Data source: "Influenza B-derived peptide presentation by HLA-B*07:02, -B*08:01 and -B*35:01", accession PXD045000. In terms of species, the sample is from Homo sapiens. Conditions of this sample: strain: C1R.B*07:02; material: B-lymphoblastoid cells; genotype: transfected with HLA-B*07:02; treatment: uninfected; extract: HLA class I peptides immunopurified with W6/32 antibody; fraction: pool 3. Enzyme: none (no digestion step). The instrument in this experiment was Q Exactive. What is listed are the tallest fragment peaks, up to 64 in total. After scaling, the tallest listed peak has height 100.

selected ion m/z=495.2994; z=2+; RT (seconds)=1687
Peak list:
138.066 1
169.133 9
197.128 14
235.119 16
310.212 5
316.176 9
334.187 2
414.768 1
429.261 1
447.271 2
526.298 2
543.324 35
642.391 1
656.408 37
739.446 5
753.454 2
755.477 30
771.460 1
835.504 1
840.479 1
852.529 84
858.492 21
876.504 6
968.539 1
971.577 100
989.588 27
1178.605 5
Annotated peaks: 169.133 is internal PV-CO; 197.128 is internal PV; 235.119 is b2; 310.212 is internal PVL; 316.176 is b3-H2O; 334.187 is b3; 429.261 is b4-H2O; 447.271 is b4; 526.298 is y5-NH3; 543.324 is y5; 656.408 is y6; 753.454 is b7-H2O; 755.477 is y7; 771.460 is b7; 835.504 is y8-NH3; 840.479 is b8-H2O; 852.529 is y8; 858.492 is b8; 989.588 is parent
Match: HPVLPARSI
Conf.: 0.99
Modified residues: none
Calculated mass: 988.5818 Da
Measured neutral mass: 988.584 Da
Order taken from the database: P5-R7